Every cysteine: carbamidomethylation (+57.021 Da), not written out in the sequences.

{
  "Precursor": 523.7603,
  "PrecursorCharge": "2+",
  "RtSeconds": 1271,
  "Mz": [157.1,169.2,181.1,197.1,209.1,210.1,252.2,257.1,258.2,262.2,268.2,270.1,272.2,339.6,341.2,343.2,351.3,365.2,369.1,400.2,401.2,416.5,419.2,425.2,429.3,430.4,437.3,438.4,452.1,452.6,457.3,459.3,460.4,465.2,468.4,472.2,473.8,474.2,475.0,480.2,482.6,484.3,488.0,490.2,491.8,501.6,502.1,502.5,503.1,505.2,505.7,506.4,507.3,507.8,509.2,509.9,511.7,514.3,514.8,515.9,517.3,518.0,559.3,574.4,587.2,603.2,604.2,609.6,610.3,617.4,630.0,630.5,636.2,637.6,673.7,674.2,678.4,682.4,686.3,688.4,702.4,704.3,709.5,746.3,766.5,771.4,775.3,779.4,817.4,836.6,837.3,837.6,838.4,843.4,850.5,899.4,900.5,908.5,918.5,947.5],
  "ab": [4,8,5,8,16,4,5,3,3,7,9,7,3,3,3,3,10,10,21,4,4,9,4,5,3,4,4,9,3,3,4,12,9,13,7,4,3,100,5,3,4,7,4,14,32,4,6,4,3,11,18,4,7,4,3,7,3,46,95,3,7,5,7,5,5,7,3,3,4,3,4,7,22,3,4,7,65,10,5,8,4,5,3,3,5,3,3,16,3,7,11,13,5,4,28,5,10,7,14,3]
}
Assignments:
365.2 y3 +AM[Oxidation]K
480.2 y4 +D
678.4 y6 +PT
779.4 y7 +T
850.5 y8 +A
947.5 y9 +P
474.2 y9²⁺
197.1 b2 +VP
268.2 b3 +A
369.1 b4 +T
682.4 b7 +PTD
900.5 b9 +AM[Oxidation]
465.2 y9-H2O²⁺
351.3 b4-H2O
169.2 a2
341.2 a4
514.8 precursor-H2O²⁺
Peptide matches:
  VPATPTDAM[Oxidation]K	99%
Modifications: oxidation on M9
Chemical formula: C44H75N11O16S
Mass error: -5.1 ppm
Cleavages seen: 7 of 9
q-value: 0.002
Protein: Rab GDP dissociation inhibitor (AB1Y20_017789, A0AB34JPE9)
Location: 128-137
Protein's organism: Prymnesium parvum
Order not fixed by the main ion series: P5-T6, A8-M9

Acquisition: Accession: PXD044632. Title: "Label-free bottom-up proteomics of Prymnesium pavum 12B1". This sample is of Prymnesium parvum origin. Experimental condition: strain: 12B1; material: lyophilized cell pellet; extract: tryptic peptides (urea/SDS lysate). Digest: trypsin. Setup: Orbitrap Fusion, CID. Fragment m/z values are accurate only to about 0.5.